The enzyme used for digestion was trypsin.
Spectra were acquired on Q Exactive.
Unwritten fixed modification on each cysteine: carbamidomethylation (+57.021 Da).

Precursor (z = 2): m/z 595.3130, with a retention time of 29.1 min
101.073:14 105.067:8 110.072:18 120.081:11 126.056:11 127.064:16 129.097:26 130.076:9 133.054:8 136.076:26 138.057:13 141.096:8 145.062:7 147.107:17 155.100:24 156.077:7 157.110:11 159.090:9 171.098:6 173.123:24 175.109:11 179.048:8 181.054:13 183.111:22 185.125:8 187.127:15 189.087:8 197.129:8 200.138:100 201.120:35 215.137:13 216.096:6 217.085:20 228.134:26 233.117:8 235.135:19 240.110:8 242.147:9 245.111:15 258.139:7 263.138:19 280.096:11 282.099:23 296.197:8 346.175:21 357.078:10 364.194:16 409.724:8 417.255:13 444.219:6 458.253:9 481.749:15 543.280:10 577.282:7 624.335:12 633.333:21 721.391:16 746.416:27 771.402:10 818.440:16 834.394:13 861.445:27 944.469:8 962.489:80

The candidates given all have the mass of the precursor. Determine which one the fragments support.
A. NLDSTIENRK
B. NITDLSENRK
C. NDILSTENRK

B, NITDLSENRK. How many b and y ions match? 4 for A, 7 for B and 2 for C.

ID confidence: very high, 99%
Peak annotations:
y3: 417.26
y5: 633.33
y6: 746.42
y7: 861.45
y8: 962.49
y8²⁺: 481.75
b2: 228.13
y8-H2O: 944.47
a2: 200.14